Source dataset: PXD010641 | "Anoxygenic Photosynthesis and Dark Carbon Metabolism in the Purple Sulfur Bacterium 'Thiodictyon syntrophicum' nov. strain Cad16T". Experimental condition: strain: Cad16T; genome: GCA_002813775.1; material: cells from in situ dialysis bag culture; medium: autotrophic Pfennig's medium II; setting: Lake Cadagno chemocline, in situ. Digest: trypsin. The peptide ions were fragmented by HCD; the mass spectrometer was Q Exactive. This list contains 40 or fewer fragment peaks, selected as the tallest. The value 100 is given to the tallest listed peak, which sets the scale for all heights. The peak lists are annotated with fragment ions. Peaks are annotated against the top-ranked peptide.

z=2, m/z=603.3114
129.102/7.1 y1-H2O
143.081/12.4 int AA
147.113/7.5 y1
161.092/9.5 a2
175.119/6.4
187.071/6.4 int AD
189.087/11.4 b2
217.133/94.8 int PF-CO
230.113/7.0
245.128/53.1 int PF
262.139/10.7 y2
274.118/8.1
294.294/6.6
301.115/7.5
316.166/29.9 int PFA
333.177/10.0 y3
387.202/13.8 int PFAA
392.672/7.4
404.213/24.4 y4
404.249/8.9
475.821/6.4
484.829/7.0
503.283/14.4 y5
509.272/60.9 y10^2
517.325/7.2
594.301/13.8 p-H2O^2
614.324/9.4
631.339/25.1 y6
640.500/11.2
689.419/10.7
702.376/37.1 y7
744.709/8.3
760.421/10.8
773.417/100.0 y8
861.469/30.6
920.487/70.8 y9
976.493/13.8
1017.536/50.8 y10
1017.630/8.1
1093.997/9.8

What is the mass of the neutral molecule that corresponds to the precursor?
The neutral mass is 1204.608 Da, from (m/z − 1.00728) × 2.

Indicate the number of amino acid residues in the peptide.
Its length is 12 residues.

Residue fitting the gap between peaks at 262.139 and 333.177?
Taking the difference yields 71.038, in agreement with alanine (A), residue mass 71.037.

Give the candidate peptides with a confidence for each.
1. STPFAAQVAADK	99%

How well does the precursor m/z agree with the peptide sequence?
The expected m/z is 603.3117, making the error -0.5 ppm.

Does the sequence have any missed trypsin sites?
Zero missed sites.